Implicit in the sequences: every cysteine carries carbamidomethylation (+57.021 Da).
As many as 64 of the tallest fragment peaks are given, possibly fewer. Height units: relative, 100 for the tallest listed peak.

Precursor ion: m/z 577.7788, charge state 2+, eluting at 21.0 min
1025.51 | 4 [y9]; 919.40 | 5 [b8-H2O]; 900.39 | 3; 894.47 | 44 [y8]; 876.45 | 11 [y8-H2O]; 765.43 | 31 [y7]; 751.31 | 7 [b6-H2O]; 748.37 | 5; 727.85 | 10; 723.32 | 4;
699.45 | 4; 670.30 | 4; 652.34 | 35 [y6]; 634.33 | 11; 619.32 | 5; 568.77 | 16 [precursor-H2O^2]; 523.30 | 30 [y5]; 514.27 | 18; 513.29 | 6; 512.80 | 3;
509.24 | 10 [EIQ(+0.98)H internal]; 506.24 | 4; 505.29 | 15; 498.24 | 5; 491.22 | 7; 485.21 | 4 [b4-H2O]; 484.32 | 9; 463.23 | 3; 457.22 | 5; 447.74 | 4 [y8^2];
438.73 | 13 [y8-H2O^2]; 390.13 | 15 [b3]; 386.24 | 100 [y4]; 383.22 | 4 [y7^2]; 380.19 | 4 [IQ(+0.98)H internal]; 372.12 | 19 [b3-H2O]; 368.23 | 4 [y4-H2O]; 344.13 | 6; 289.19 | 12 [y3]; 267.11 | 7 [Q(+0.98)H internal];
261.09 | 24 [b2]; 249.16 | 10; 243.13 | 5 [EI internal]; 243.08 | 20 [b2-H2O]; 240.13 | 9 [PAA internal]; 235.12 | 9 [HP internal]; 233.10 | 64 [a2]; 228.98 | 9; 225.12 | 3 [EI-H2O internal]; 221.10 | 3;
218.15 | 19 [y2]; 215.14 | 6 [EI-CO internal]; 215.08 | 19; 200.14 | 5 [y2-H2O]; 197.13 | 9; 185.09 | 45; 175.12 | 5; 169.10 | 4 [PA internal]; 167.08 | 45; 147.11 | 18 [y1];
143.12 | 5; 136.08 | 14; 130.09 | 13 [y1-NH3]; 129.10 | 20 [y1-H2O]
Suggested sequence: EMEIQ(+0.98)HPAAK - high
Modified residues: deamidation on Q5 | Calculated mass: 1153.5438 Da | Error: -0.6 ppm | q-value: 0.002

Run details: Proteolysis was carried out with trypsin. Instrument used: Orbitrap Exploris 480. Fragmentation used: HCD.